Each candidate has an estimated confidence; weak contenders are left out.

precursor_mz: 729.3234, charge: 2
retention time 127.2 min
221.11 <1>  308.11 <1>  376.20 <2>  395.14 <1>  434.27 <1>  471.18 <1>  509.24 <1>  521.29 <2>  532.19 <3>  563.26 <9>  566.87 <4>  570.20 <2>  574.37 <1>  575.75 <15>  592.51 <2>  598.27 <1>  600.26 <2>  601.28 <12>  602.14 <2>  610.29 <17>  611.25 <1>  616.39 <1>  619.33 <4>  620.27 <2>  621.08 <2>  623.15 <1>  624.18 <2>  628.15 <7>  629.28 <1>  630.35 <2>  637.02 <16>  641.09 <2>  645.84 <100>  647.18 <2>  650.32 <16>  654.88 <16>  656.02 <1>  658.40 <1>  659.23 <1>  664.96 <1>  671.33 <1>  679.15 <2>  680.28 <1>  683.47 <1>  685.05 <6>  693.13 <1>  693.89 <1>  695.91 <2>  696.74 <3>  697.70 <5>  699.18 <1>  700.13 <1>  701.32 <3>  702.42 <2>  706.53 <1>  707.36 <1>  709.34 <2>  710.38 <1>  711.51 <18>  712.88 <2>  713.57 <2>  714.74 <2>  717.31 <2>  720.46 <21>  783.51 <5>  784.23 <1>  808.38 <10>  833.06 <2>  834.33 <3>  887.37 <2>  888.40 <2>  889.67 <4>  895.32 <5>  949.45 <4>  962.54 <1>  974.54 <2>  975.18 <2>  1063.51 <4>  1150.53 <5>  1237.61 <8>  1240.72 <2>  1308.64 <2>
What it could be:
#1 [TMT6plex]-GFESPSDNSSAM	0.99
PTMs: a TMT 6/10/11-plex tag on the N-terminus
Formula: C57[13C]4H93N14[15N]O24S
Theoretical neutral mass: 1456.6343 Da
Precursor error: -1.4 ppm
Share of listed intensity explained: 21%
Precursor neutral mass: 1456.632 Da
Termini: one end was not made by the enzyme
Stretches of unproven order: G1-E3, P5-S6, A11-M12
What each peak is: 720.46 = prec-H2O^2+; 650.32 = b(4); 808.38 = y(8); 563.26 = b(3); 1237.61 = b(10); 1150.53 = b(9); 895.32 = y(9); 1063.51 = b(8); 949.45 = b(7); 834.33 = b(6)

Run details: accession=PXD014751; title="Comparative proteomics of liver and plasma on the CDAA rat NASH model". The biological material was derived from Rattus norvegicus. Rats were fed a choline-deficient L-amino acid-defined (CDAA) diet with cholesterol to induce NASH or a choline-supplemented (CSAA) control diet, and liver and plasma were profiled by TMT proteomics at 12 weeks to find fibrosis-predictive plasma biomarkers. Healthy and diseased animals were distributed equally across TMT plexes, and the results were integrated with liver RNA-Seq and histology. Sample details: strain: Han Wistar (RjHan:WI); time: 12 weeks on diet; diet: CDAA and CSAA animals mixed in one TMT plex. The peptides come from proteins digested with trypsin. Instrument and fragmentation method: Orbitrap Fusion Lumos, CID. Low-resolution MS/MS; allow 0.5 m/z on fragment masses.